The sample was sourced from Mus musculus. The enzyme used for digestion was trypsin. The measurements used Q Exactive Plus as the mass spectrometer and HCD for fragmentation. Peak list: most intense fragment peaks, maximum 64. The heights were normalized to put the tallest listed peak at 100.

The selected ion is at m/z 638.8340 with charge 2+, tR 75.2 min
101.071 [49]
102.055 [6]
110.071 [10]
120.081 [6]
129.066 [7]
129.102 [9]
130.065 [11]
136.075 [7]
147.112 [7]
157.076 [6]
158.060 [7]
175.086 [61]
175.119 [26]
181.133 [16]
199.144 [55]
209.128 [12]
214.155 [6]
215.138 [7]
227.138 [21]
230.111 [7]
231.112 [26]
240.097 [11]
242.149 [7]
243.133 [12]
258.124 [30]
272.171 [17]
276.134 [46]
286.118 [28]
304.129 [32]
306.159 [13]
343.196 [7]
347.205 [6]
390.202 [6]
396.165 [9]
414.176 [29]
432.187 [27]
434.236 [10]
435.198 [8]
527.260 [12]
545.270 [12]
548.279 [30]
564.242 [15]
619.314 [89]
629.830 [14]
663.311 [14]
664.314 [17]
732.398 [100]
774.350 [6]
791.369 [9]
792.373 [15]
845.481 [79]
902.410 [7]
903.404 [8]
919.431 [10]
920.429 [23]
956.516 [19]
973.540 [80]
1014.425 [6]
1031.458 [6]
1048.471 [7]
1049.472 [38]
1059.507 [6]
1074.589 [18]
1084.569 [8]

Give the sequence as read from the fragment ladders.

From precursor m/z 638.8340 and charge 2+, the neutral mass comes to 1275.653 Da.

y ladder (C-terminus first), start = water + proton (19.018):
y1 175.119: +156.101 = R
y3 347.205: +172.086 = a mass that would fit A + T
y4 434.236: +87.031 = S
y5 548.279: +114.043 = N
y6 619.314: +71.035 = A
y7 732.398: +113.084 = L/I
y8 845.481: +113.083 = L/I
y9 973.540: +128.059 = Q
y10 1074.589: +101.049 = T
Subtracting the last y ion from MH+: 202.07 = a mass that would fit A + M, or D + S

The b ions, taken from the N-terminus, build up from a proton (1.007):
b2 304.129: +303.122 = a mass that would fit M(+15.99) + R
b3 432.187: +128.058 = Q
b4 545.270: +113.083 = L/I

The steps fix <202.07>TQLLANS<172.086>R, where a mass stands for residues that they leave open. Any L could be I.

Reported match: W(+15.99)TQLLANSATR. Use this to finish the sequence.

Gap 202.07 -> W(+15.99) (202.074)
Gap 172.086 -> AT (172.085)
Whole peptide: calculated 1275.657 Da, measured 1275.653.

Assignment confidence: very likely, 90%
Matched peaks:
y7	732.398
y6	619.314
y9	973.540
y8	845.481
a1	175.086
Imm-Q	101.071
a2	276.134
b2	304.129
y5	548.279
b3-H2O	414.176
b2-H2O	286.118
b3	432.187
y1	175.119
y9-NH3	956.516
y10	1074.589
parent-H2O++	629.830
b4-H2O	527.260
b4	545.270
y4	434.236
internal TQL	343.196
internal QL	242.149
y3	347.205
internal QL-CO	214.155